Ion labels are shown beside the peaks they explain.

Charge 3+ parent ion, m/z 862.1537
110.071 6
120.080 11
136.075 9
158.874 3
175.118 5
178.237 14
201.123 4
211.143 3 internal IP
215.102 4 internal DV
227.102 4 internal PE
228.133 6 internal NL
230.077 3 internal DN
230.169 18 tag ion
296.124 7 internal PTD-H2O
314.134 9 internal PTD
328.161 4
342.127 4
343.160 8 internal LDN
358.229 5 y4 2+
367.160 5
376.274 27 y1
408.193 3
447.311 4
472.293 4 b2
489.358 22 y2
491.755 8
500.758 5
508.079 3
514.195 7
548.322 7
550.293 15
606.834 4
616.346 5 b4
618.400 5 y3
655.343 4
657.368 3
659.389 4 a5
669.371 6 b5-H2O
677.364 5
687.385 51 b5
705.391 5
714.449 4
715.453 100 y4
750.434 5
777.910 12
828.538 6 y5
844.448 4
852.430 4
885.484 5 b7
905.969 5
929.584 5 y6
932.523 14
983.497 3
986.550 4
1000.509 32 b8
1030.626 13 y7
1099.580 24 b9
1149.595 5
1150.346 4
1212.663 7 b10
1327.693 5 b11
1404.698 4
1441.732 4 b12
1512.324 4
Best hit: (+229.16)-LEGSAPTDVLDNLTTIPELK(+229.16) (0.99)
Modifications: a TMT 6/10/11-plex tag on the N-terminus and a TMT 6/10/11-plex tag on K20 | Molecular formula: C109[13C]8H196N24[15N]2O38 | Calculated mass: 2583.4413 Da | Backbone bonds with an ion: 16 of 19 | Species: Felis catus | Residues the ladder does not order: L1-E2, G3-S4, P6-T7

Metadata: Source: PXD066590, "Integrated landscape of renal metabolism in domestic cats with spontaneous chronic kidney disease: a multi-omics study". The sample derives from Felis catus. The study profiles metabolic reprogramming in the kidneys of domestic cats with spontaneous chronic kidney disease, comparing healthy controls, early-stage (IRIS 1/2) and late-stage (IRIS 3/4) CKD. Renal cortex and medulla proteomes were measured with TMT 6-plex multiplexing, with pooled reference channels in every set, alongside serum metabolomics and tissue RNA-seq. Sample details: material: kidney cortex. Digestion was done with trypsin. Spectra from Orbitrap Fusion Lumos.